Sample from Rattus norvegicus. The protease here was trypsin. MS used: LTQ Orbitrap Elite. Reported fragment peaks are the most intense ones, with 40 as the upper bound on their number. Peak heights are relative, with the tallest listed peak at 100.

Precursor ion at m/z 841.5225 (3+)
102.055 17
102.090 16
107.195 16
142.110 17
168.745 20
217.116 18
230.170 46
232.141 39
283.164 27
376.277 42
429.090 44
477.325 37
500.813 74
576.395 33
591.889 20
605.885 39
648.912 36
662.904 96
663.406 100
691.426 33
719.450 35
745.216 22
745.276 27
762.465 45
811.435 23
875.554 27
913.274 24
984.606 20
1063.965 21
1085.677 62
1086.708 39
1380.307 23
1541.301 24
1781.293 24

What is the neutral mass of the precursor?
Neutral mass = 3 × (m/z − 1.00728) = 2521.546 Da.

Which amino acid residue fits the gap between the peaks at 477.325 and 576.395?
The residue matching the gap of 99.070 is valine (V), residue mass 99.068.

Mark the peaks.
376.277 = y1, 477.325 = y2, 576.395 = y3, 691.426 = y4, 762.465 = y5, 875.554 = y6, 1085.677 = y8, 500.813 = b6^2, 605.885 = b8^2, 662.904 = b9^2, 719.450 = b10^2, 102.055 = immonium E, 230.170 = cleaved tag, 663.406 = b9^2 iso1

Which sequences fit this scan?
- [+229.1629]-K[+229.1629]EGGLGPLNIPLLADVTK[+229.1629], 0.99

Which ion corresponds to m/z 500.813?
mz=500.813; ion=b6^2; description=the first 6 residues (KEGGLG), charge 2+

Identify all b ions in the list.
b6, b8, b9 and b10.

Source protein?
Peroxiredoxin-2 (Prdx2, P35704), residues 92 to 109; it is shared, with other genes numbering 1.

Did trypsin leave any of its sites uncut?
Missed after K1; count 1.